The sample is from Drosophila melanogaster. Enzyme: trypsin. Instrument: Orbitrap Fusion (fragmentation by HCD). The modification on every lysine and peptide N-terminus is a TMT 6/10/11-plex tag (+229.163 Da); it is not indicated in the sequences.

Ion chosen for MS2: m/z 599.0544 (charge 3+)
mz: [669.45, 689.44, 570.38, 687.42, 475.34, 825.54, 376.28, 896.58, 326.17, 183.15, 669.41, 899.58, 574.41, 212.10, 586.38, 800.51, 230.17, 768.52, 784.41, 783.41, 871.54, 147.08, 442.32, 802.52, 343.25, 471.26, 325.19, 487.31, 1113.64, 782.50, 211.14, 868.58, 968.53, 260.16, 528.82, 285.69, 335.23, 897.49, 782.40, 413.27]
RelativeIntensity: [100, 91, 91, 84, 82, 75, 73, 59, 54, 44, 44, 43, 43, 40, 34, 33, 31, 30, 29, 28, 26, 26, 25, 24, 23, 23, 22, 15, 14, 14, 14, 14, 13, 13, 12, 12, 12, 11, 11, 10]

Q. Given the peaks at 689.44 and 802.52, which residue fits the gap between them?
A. Between the peaks lies a gap of 113.08, matching leucine or isoleucine (L/I), for which the residue mass is 113.08.

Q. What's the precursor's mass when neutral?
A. It is 1794.141 Da, since (m/z − 1.00728) × 3 gives that value.

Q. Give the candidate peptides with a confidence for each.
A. IVQVVGAPIDVVK
ID confidence: 99%

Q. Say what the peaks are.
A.
y1	376.28
y2	475.34
y3	574.41
y4	689.44
y5	802.52
y6	899.58
b1	343.25
b2	442.32
b3	570.38
b4	669.45
b5	768.52
b6	825.54
b7	896.58
a7	868.58
int(PI-CO)	183.15
int(PI)	211.14
int(VGAP)	325.19
int(PID)	326.17
cleaved tag	230.17